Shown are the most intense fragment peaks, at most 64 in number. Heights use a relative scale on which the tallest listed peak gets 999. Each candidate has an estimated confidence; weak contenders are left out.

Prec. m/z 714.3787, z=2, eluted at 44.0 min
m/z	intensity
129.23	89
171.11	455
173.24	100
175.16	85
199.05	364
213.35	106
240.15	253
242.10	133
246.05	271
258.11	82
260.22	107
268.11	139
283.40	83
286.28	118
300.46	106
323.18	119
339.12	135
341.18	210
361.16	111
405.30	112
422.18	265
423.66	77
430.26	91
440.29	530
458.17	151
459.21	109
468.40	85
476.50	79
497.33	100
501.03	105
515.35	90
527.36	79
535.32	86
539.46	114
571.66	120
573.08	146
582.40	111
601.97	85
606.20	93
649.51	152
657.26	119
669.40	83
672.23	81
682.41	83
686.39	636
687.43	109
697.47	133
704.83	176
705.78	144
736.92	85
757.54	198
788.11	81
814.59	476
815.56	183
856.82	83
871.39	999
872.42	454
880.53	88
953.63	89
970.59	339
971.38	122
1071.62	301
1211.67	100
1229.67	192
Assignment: VVSATVGGAPLDDAR [near certain, 99%]
Modified residues: none
Precursor error: +0.9 ppm
Cleavages seen: 12 of 14
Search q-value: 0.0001
Neutral mass: 1426.743 Da
Marked peaks:
129.23	89	none
171.11	455	a2
173.24	100	none
175.16	85	y1
199.05	364	b2
213.35	106	none
240.15	253	none
242.10	133	none
246.05	271	y2
258.11	82	a3
260.22	107	none
268.11	139	b3-H2O
283.40	83	none
286.28	118	b3
300.46	106	none
323.18	119	none
339.12	135	b4-H2O
341.18	210	none
361.16	111	y3
405.30	112	none
422.18	265	none
423.66	77	none
430.26	91	a5
440.29	530	b5-H2O
458.17	151	b5 or y4-H2O
459.21	109	none
468.40	85	none
476.50	79	y4
497.33	100	none
501.03	105	none
515.35	90	none
527.36	79	y11-H2O++
535.32	86	none
539.46	114	b6-H2O
571.66	120	none
573.08	146	none
582.40	111	none
601.97	85	none
606.20	93	none
649.51	152	none
657.26	119	none
669.40	83	y6-NH3
672.23	81	none
682.41	83	none
686.39	636	y6
687.43	109	y6 13C
697.47	133	none
704.83	176	none
705.78	144	none
736.92	85	none
757.54	198	y7
788.11	81	none
814.59	476	y8
815.56	183	y8 13C
856.82	83	none
871.39	999	y9
872.42	454	y9 13C
880.53	88	none
953.63	89	none
970.59	339	y10
971.38	122	none
1071.62	301	y11
1211.67	100	y13-H2O
1229.67	192	y13

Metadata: The sample derives from Methylorubrum extorquens PA1. Experimental condition: strain: PA1; material: bacterial cells; setting: in planta (Arabidopsis thaliana phyllosphere). Proteolysis: trypsin. Measured on Orbitrap Fusion (HCD). The fragment scans are low resolution (about ±0.5 m/z).